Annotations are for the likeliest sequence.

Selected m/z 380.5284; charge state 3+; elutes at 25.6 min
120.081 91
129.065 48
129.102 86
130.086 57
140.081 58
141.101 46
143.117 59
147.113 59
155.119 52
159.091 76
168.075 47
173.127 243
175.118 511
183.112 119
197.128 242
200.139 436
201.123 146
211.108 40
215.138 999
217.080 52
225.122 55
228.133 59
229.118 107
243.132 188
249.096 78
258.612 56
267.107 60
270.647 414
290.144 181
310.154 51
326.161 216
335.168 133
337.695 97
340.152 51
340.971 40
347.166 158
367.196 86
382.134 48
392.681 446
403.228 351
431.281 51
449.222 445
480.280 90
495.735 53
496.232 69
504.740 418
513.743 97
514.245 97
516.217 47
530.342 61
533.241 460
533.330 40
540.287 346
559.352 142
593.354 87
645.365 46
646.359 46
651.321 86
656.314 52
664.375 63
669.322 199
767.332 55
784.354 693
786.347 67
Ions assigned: [(175.118, "y1"), (290.144, "y2"), (403.228, "y3"), (540.287, "y4"), (270.647, "y4(2+)"), (669.322, "y5"), (335.168, "y5(2+)"), (784.354, "y6"), (392.681, "y6(2+)"), (449.222, "y7(2+)"), (513.743, "y8(2+)"), (243.132, "b2"), (651.321, "y5-18"), (326.161, "y5-18(2+)"), (767.332, "y6-17"), (504.740, "y8-18(2+)"), (225.122, "b2-18"), (215.138, "a2"), (201.123, "int. ID-28"), (229.118, "int. ID"), (249.096, "int. EH-18"), (267.107, "int. EH"), (382.134, "int. DEH"), (514.245, "y8(2+) M+1")]
Putative peptide: LEIDEHLDR (99%)
Mods: none; Backbone bonds with an ion: 8 of 8; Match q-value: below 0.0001; Organism: Caenorhabditis elegans; Measured neutral mass: 1138.563 Da

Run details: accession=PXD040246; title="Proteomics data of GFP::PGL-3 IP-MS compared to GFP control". Species: Caenorhabditis elegans. Proteins were proteolysed with trypsin. MS instrument: Orbitrap Exploris 480 | fragmentation: HCD.